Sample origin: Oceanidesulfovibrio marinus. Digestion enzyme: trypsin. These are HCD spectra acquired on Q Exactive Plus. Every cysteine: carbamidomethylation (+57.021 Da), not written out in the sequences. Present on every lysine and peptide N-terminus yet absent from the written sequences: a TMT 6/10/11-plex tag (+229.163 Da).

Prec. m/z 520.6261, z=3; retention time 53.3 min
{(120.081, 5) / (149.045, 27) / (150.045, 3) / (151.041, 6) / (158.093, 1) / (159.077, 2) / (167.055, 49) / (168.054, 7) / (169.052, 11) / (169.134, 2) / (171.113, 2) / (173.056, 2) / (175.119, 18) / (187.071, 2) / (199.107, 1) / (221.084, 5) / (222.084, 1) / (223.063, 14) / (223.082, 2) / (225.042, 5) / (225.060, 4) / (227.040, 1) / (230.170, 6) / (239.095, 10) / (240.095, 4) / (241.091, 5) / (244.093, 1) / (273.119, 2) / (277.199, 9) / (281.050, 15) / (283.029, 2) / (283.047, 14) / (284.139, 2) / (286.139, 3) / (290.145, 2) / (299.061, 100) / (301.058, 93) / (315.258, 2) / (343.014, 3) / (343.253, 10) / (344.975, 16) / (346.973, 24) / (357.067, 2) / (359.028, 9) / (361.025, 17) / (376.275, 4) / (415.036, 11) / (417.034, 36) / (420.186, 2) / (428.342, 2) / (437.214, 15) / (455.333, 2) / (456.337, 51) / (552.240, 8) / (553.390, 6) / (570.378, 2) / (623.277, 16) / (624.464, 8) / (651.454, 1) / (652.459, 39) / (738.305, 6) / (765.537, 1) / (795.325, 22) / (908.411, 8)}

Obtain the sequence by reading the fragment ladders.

Precursor m/z = 520.6261, charge = 3+, neutral mass = 1558.856 Da.

Beginning at water plus a proton (19.018), read the y ions from the C-terminus:
y1 175.119: +156.101 = R
y2 290.145: +115.026 = D
y3 437.214: +147.069 = F
y4 552.240: +115.026 = D
y5 623.277: +71.037 = A
y6 738.305: +115.028 = D
y7 795.325: +57.020 = G
y8 908.411: +113.086 = L/I
Final y -> MH+: 651.45 = an unresolved gap

b series from the N-terminal end, starting value H+ (1.007):
b1 343.253: +342.246 = L/I with the terminal +229.16
b2 456.337: +113.084 = L/I
b3 553.390: +97.053 = P
b4 652.459: +99.069 = V
b5 765.537: +113.078 = L/I

The match is LLPVLGDADFDR (calculated mass 1558.856 Da). Note that the steps do not separate L from I.

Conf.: 99%
Marked peaks: 175.119 is y(1), 290.145 is y(2), 437.214 is y(3), 552.240 is y(4), 623.277 is y(5), 738.305 is y(6), 795.325 is y(7), 908.411 is y(8), 343.253 is b(1), 456.337 is b(2), 553.390 is b(3), 652.459 is b(4), 765.537 is b(5), 158.093 is y(1)-NH3, 273.119 is y(2)-NH3, 420.186 is y(3)-NH3, 315.258 is a(1), 428.342 is a(2), 624.464 is a(4), 244.093 is int. GDA, 286.139 is int. LGD, 120.081 is F immonium, 230.170 is tag ion